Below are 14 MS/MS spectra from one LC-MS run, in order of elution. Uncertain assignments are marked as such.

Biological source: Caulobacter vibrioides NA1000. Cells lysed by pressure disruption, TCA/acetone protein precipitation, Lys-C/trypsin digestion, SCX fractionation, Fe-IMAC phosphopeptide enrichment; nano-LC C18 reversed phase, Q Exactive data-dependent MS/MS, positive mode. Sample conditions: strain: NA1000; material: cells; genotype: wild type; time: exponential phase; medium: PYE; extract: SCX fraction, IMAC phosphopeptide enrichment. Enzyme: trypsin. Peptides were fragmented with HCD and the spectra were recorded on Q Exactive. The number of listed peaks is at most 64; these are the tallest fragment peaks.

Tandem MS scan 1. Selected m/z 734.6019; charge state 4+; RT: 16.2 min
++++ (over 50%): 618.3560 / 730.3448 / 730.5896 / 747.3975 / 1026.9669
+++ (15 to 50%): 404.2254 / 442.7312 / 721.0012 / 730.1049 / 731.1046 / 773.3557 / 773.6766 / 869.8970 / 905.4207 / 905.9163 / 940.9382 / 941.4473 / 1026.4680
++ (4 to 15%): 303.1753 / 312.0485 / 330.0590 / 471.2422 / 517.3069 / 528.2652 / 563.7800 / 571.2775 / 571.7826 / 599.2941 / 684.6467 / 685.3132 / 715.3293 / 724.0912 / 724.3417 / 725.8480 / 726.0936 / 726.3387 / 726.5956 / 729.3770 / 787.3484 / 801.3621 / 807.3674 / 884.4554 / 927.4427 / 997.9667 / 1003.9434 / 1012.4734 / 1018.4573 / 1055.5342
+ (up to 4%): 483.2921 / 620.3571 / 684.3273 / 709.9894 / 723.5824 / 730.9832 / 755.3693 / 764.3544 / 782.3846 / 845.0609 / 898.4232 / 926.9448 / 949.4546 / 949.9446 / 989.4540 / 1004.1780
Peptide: (+27.99)-SMNNVGRPTRPEAANDAANGHETLTGAR (weak)
Precursor neutral mass: 2934.378 Da
Peak labels: {"y3": 303.18, "y4": 404.23, "y8^2+": 442.73, "y9^2+": 471.24, "y5": 517.31, "y10^2+": 528.27, "y11^2+": 563.78, "b10^2+": 571.28, "y12^2+": 599.29, "y6": 618.36, "b12^2+": 684.33, "b20^3+": 684.65, "y7-H2O": 729.38, "precursor-H2O^4+": 730.10, "b21^3+": 730.34, "y7": 747.40, "b14^2+": 755.37, "b22^3+": 773.36, "b7": 787.35, "b16^2+": 869.90, "y8": 884.46, "b17^2+": 905.42, "b17^2+ isotope": 905.92, "b18^2+": 940.94, "b18^2+ isotope": 941.45, "b19-NH3^2+": 989.45, "b19^2+": 997.97, "b20^2+": 1026.47, "b20^2+ isotope": 1026.97, "y10": 1055.53}

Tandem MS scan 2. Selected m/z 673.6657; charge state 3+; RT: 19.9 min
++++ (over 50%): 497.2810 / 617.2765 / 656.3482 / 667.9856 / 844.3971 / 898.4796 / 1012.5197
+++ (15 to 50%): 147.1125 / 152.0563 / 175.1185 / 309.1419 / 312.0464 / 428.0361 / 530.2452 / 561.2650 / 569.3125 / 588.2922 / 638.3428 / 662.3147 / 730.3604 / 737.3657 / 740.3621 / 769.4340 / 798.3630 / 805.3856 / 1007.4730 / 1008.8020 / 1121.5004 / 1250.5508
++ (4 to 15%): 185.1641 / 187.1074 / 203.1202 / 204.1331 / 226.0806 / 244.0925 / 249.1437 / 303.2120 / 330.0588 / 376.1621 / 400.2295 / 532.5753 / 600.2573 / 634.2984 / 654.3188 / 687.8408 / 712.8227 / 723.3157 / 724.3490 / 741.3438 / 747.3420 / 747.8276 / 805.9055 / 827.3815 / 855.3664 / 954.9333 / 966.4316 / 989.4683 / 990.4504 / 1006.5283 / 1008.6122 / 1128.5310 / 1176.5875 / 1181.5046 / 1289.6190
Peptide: RVQGQSLENYNLSHW(+31.99)R (strong)
Bonds covered: 10 of 15
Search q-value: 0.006
Precursor neutral mass: 2017.975 Da
Peak labels: {"y1": 175.12, "internal EN-H2O": 226.08, "internal EN": 244.09, "y4^2+": 309.14, "y2-NH3": 376.16, "y3": 530.25, "y8^2+": 561.27, "b5": 569.31, "b10^2+": 588.29, "y4-NH3": 600.26, "y4": 617.28, "b6-H2O": 638.34, "b6": 656.35, "precursor-NH3^3+": 667.99, "y5": 730.36, "b7": 769.43, "b14-NH3^2+": 805.39, "y6-NH3": 827.38, "y6": 844.40, "b8": 898.48, "y7-NH3": 990.45, "y7": 1007.47, "b9": 1012.52, "y8": 1121.50, "y9": 1250.55, "b11": 1289.62}

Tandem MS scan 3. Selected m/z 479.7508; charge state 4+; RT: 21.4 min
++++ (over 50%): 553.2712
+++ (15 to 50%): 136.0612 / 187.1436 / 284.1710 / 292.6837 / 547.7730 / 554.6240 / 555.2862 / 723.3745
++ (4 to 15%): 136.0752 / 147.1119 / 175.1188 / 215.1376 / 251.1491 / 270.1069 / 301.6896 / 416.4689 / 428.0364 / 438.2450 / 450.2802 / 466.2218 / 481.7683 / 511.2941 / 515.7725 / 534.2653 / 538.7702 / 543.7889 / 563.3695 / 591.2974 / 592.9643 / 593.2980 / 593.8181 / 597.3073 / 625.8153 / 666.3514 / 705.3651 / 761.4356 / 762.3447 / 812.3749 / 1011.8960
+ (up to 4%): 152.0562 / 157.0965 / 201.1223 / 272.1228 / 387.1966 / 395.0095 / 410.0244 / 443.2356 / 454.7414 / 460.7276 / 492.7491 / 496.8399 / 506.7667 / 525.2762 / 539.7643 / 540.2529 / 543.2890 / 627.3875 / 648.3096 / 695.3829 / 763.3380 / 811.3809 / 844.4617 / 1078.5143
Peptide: (+27.99)-VRPGDLGVDAM(+15.99)HINLHK (strong)
Bonds covered: 10 of 16
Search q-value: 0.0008
Precursor neutral mass: 1914.974 Da
Peak labels: {"y1": 147.11, "internal GV": 157.10, "internal HI": 251.15, "internal PGD": 270.11, "internal GVD": 272.12, "b2": 284.17, "b4": 438.25, "y7^2+": 454.74, "b9-NH3^2+": 460.73, "y4": 511.29, "y9-CH4SO^2+": 515.77, "a5": 525.28, "y9-H2O^2+": 538.77, "y9^2+": 547.77, "b5": 553.27, "y11-CH4SO^2+": 593.82, "y10^2+": 597.31, "y11^2+": 625.82, "b6": 666.35, "a7": 695.38, "b7-H2O": 705.37, "b7": 723.37, "y6": 761.44}

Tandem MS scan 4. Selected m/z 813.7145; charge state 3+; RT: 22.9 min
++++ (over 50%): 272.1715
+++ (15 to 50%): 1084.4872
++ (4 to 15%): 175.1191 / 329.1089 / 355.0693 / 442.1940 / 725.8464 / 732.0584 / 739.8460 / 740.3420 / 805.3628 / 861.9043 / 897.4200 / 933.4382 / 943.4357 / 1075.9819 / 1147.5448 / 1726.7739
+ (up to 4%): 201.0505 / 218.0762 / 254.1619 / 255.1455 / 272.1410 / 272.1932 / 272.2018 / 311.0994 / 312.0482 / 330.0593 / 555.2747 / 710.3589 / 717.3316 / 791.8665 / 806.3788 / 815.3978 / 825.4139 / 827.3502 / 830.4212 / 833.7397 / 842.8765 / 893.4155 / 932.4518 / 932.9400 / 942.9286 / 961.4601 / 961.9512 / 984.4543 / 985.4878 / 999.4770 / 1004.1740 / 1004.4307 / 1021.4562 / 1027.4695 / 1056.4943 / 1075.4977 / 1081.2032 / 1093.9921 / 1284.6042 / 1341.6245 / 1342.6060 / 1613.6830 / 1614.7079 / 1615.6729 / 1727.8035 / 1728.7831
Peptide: (+27.99)-GDQIITGYRDHGHMLAAGMDPR (strong)
Bonds covered: 15 of 21
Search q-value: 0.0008
Precursor neutral mass: 2438.122 Da
Peak labels: {"y1": 175.12, "b2": 201.05, "y2-H2O": 254.16, "y2-NH3": 255.15, "y2": 272.17, "b3-H2O": 311.10, "b3": 329.11, "b4": 442.19, "b5": 555.27, "y7": 717.33, "b13^2+": 739.85, "b13^2+ isotope": 740.34, "b14^2+": 805.36, "y8": 830.42, "b15^2+": 861.90, "b16^2+": 897.42, "b17^2+": 932.94, "b17^2+ isotope": 933.44, "y17^2+": 942.93, "y9-H2O": 943.44, "y9": 961.46, "y18^2+": 999.48, "b20-NH3^2+": 1075.98, "b20^2+": 1084.49, "b10": 1147.54, "b11": 1284.60, "b12": 1341.62, "y15": 1726.77}

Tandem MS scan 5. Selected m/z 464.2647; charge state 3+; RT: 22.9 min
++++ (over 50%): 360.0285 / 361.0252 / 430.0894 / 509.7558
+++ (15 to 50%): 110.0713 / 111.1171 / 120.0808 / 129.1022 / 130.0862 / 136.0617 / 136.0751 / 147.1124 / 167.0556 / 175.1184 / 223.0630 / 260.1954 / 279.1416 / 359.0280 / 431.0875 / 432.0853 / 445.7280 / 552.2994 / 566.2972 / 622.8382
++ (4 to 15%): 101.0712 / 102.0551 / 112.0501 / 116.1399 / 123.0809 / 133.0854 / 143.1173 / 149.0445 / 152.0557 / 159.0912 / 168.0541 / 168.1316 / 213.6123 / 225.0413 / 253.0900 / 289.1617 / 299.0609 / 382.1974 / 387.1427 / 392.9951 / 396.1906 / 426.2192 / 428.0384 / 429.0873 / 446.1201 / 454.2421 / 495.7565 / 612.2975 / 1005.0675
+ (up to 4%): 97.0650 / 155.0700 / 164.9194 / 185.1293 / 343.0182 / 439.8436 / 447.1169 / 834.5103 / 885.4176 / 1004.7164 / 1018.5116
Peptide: (+27.99)-RRTDSFVQILK (very weak); or RRT(+27.99)DSFVQILK (very weak)
The doubt is over which residue is modified.
Precursor neutral mass: 1389.772 Da
Peak labels, taking the likeliest candidate: {"Imm-Q": 101.07, "Imm-F": 120.08, "y1-H2O": 129.10, "y1-NH3": 130.09, "y1": 147.11, "y2": 260.20, "b4^2+": 279.14, "b6^2+": 396.19, "b7^2+": 445.73, "b8^2+": 509.76, "b9^2+": 566.30, "b10^2+": 622.84, "y7": 834.51, "b8": 1018.51}

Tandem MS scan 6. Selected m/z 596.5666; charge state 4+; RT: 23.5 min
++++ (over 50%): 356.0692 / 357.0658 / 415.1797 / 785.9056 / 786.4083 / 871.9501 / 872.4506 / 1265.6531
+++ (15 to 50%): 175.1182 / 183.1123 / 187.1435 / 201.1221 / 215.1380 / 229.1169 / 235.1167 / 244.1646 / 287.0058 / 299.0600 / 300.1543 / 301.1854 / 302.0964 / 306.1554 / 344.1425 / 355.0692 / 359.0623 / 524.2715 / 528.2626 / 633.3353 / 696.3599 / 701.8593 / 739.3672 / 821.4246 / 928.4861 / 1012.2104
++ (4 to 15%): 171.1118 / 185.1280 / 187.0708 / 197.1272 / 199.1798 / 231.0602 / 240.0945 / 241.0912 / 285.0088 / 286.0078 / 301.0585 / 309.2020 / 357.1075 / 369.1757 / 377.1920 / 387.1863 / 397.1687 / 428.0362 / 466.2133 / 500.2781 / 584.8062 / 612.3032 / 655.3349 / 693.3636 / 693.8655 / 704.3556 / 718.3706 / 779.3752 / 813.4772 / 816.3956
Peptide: LDDAIITAPAHPHW(+31.99)SGAALIGPK (strong)
Bonds covered: 13 of 22
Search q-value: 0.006
Precursor neutral mass: 2382.237 Da
Peak labels: {"a2": 201.12, "b2": 229.12, "y2": 244.16, "internal DAI": 300.15, "y3": 301.19, "internal DDA": 302.10, "internal PAH": 306.16, "b3": 344.14, "internal APAH": 377.19, "a4": 387.19, "b4-H2O": 397.17, "b4": 415.18, "y15^3+": 524.27, "b5": 528.26, "y11^2+": 584.81, "y12^2+": 633.34, "y13^2+": 701.86, "y15^2+": 785.91, "y15^2+ isotope": 786.41, "y9": 813.48, "y16^2+": 821.42, "y17^2+": 871.95, "y17^2+ isotope": 872.45, "y18^2+": 928.49, "y12": 1265.65}

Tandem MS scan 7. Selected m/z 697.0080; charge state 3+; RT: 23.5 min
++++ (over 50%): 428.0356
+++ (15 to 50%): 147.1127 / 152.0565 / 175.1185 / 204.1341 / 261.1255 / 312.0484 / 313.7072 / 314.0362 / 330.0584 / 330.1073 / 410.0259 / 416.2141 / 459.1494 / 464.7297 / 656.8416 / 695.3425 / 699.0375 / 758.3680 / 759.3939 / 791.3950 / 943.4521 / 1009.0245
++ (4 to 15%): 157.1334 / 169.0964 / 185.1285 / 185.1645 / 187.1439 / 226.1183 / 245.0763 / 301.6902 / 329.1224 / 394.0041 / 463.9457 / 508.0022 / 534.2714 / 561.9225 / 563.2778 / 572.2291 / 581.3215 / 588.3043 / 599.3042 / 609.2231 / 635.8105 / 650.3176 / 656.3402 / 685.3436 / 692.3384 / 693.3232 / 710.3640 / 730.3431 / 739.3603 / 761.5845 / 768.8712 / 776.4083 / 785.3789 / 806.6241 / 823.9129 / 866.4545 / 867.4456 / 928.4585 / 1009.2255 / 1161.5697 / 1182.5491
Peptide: (+27.99)-WDEIKPQVHHVEFPDGK (strong)
Bonds covered: 10 of 16
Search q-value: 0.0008
Precursor neutral mass: 2088.002 Da
Peak labels: {"y1": 147.11, "y2": 204.13, "b2": 330.11, "y4": 416.21, "b3": 459.15, "y8^2+": 464.73, "y5": 563.28, "b4": 572.23, "internal PQVHH": 599.30, "y12^2+": 695.34, "y13^2+": 759.39, "y7": 791.40, "y8": 928.46, "b15^2+": 943.45, "b9": 1161.57}

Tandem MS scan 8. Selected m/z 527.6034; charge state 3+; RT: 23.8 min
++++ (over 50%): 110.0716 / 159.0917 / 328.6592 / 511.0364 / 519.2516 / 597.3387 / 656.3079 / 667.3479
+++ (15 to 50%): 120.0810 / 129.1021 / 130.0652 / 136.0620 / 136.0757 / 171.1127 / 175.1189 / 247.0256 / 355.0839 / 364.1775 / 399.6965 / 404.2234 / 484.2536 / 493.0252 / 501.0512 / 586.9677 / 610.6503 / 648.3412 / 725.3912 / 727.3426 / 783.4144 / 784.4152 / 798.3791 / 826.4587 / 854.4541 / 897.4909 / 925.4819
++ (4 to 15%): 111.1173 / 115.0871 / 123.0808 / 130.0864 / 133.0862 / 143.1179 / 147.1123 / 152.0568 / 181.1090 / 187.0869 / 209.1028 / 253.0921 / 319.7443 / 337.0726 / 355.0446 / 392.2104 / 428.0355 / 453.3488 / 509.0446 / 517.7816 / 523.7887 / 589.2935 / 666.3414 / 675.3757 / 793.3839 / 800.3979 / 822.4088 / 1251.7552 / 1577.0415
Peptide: (+27.99)-RIGELWAAHDATGR (very weak)
Precursor neutral mass: 1579.788 Da
Peak labels: {"Imm-H": 110.07, "internal IG-CO": 143.12, "Imm-W": 159.09, "internal IG": 171.11, "y1": 175.12, "internal AH-CO": 181.11, "internal AH": 209.10, "internal HD": 253.09, "y6^2+": 328.66, "y7^2+": 364.18, "b6^2+": 392.21, "y8^2+": 399.70, "y4": 404.22, "b4": 484.25, "y5": 519.25, "b10^2+": 589.29, "b5": 597.34, "y6": 656.31, "b12-H2O^2+": 666.34, "y7": 727.34, "b6": 783.41, "y8": 798.38, "a7": 826.46, "b7": 854.45, "a8": 897.49, "b8": 925.48}

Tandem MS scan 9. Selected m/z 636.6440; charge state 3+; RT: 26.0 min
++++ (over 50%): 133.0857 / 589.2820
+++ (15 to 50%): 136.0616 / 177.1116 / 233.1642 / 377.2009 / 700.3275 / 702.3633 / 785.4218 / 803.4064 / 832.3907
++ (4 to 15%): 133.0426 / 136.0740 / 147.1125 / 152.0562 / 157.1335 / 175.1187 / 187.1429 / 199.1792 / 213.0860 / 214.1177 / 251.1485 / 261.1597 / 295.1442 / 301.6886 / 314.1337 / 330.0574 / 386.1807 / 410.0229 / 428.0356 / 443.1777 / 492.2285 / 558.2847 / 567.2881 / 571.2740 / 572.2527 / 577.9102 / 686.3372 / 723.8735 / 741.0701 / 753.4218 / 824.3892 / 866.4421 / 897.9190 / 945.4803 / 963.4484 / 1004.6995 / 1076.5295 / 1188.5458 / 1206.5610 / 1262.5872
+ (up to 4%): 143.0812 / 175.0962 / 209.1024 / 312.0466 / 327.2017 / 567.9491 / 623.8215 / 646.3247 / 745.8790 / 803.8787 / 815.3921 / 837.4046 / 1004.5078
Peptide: none found
Precursor neutral mass: 1906.910 Da

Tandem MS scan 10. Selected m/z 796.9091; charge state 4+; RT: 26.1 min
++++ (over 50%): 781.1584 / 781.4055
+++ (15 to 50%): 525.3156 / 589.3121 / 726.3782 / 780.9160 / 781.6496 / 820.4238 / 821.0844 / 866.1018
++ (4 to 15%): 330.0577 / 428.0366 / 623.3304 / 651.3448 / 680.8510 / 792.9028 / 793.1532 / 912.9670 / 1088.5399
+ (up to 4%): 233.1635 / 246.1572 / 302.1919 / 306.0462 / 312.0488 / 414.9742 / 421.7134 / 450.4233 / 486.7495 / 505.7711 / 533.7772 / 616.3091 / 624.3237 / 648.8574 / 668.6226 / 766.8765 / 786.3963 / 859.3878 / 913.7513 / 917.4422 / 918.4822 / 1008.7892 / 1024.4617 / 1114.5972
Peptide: (+27.99)-LLAERDQRPSISFPADLTSQRADPM(+15.99)VAR (very weak)
Precursor neutral mass: 3183.607 Da
Peak labels: {"y2": 246.16, "b8^2+": 505.77, "y5-CH4SO": 525.32, "y5": 589.31, "y11^2+": 624.32, "y12-CH4SO^2+": 648.86, "y12^2+": 680.85, "b6": 726.38, "y22^3+": 820.42, "b23^3+": 866.10, "b16^2+": 912.97}

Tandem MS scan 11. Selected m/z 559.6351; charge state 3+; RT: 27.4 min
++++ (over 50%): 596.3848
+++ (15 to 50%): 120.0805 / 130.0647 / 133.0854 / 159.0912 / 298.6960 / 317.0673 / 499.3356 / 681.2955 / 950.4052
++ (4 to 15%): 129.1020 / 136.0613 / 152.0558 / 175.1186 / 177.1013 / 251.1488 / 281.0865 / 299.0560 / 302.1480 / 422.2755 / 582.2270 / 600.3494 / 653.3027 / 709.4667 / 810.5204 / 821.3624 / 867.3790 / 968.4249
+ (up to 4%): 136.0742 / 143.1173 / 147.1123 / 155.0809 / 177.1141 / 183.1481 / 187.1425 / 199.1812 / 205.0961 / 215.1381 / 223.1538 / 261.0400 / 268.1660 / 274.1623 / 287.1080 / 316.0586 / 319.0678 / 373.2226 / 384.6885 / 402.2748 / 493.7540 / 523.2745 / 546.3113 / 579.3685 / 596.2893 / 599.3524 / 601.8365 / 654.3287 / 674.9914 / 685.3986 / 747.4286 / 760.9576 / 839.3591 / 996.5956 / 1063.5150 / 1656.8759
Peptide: (+27.99)-DHPFGVWTLPPVKR (strong)
Bonds covered: 9 of 13
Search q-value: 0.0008
Precursor neutral mass: 1675.883 Da
Peak labels: {"Imm-F": 120.08, "Imm-W": 159.09, "y1": 175.12, "internal FG-CO": 177.10, "internal TL-CO": 187.14, "internal FG": 205.10, "internal TL": 215.14, "b2": 281.09, "y5^2+": 298.70, "internal PFG": 302.15, "y3": 402.27, "internal PPVK": 422.28, "y4": 499.34, "b5": 582.23, "y5": 596.38, "a6": 653.30, "b6": 681.30, "y6": 709.47, "y7": 810.52, "b7": 867.38, "b8-H2O": 950.41, "b8": 968.42, "y8": 996.60}

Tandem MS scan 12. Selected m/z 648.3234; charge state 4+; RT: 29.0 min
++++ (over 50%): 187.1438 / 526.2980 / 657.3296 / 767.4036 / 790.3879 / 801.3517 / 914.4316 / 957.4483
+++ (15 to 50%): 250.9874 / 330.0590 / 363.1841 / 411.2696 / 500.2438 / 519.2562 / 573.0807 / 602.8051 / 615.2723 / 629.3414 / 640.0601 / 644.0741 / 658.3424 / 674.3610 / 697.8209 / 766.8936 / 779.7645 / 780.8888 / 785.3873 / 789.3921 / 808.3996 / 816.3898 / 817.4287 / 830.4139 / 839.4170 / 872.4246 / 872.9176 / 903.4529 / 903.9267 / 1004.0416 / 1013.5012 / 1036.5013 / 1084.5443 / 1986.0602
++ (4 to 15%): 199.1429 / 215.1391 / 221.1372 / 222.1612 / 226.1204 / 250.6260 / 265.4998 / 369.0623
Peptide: (+27.99)-LLRDMQGDTPTHLAVIWDHSEK (strong)
Bonds covered: 13 of 21
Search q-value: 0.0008
Precursor neutral mass: 2589.264 Da
Peak labels: {"y4^2+": 250.63, "y3": 363.18, "b3": 411.27, "y4": 500.24, "b4": 526.30, "y5": 615.27, "a5": 629.34, "precursor-NH3^4+": 644.07, "b5": 657.33, "y13^2+": 766.89, "b6": 785.39, "b14^2+": 789.39, "y6": 801.35, "y14-H2O^2+": 808.40, "y14^2+": 817.43, "b15-NH3^2+": 830.41, "y16^2+": 903.45, "y7": 914.43, "b8": 957.45, "y8": 1013.50, "y9": 1084.54}

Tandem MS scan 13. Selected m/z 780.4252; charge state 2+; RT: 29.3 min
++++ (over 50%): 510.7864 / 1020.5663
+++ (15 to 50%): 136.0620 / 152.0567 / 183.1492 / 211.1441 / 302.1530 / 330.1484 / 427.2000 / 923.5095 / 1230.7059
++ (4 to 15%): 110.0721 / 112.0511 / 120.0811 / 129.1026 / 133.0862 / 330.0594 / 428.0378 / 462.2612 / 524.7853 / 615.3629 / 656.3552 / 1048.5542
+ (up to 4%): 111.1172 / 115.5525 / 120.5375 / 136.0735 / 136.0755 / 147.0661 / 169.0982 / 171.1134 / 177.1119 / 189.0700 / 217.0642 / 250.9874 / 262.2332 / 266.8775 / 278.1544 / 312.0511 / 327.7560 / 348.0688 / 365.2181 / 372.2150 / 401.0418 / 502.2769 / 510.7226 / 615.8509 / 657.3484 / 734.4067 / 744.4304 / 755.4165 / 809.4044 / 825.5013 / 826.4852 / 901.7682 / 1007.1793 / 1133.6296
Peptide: (+27.99)-GMIPLPPAVHIQMK (strong)
Bonds covered: 8 of 13
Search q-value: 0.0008
Precursor neutral mass: 1558.836 Da
Peak labels: {"Imm-H": 110.07, "y1-H2O": 129.10, "internal PA": 169.10, "internal AV": 171.11, "internal IP-CO": 183.15, "a2": 189.07, "internal IP": 211.14, "b2": 217.06, "y2": 278.15, "a3": 302.15, "b3": 330.15, "internal PPAV": 365.22, "b4": 427.20, "y8^2+": 462.26, "y4-NH3": 502.28, "y9^2+": 510.79, "internal PPAVHI": 615.36, "y11^2+": 615.85, "y5": 656.36, "y6": 755.42, "y8": 923.51, "y9": 1020.57, "y11": 1230.71}

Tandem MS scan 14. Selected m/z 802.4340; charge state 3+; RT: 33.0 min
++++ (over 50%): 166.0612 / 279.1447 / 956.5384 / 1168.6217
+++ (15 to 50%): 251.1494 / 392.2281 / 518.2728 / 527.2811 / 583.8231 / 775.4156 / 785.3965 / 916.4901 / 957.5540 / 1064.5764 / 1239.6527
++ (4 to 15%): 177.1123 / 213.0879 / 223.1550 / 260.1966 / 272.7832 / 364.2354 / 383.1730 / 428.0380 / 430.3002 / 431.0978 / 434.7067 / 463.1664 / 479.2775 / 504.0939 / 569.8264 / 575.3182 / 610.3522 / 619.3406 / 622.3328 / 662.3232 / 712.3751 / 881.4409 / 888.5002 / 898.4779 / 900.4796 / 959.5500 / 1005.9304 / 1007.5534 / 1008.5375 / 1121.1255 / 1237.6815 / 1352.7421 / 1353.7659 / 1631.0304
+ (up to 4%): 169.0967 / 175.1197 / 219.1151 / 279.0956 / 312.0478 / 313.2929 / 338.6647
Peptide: (+27.99)-HILFTYLHLAPDPAQTEGLLK (moderate)
Precursor neutral mass: 2404.280 Da
Peak labels: {"b1": 166.06, "internal AP": 169.10, "internal PD": 213.09, "a2": 251.15, "y2": 260.20, "b2": 279.14, "a3": 364.24, "b3": 392.23, "y4": 430.30, "b8-H2O^2+": 518.27, "b8^2+": 527.28, "b9^2+": 583.82, "b10^2+": 619.34, "b5-H2O": 622.33, "b6-H2O": 785.40, "a7": 888.50, "b7-H2O": 898.48, "b7": 916.49, "y9": 956.54, "y18^2+": 1007.55, "y11": 1168.62, "b10": 1237.68, "y12": 1239.65, "y13": 1352.74}